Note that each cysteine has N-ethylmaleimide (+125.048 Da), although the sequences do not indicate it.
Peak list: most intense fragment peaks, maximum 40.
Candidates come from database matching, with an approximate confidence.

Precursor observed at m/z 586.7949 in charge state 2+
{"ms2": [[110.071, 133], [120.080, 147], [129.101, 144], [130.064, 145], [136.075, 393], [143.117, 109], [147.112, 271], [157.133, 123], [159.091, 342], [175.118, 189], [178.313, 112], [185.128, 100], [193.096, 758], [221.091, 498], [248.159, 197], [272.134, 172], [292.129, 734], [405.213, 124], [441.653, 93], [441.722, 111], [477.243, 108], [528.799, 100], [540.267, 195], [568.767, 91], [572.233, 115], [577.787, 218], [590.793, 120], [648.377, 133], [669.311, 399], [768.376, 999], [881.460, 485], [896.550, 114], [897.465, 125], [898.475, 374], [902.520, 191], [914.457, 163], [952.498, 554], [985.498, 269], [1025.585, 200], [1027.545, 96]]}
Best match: GYALVEYETK (confidence 99%)
Monoisotopic mass: 1171.5761 Da | Mass error: -0.7 ppm | Explained intensity: 62% | Backbone bonds with an ion: 7 of 9 | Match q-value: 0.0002 | Observed mass: 1171.575 Da | Residues whose order the peaks leave open: G1-Y2, Y7-E8
Ions assigned: 129.101 (y1-H2O), 136.075 (Imm-Y), 147.112 (y1), 157.133 (internal-AL-CO), 185.128 (internal-AL), 193.096 (a2), 221.091 (b2), 248.159 (y2), 292.129 (b3), 405.213 (b4), 540.267 (y4), 577.787 (precursor-H2O^2), 669.311 (y5), 768.376 (y6), 881.460 (y7), 952.498 (y8)

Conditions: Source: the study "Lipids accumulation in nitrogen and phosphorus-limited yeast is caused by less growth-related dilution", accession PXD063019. The study covers Yarrowia lipolytica and Rhodotorula toruloides. Proteins were proteolysed with trypsin. Precursor fragmentation: HCD.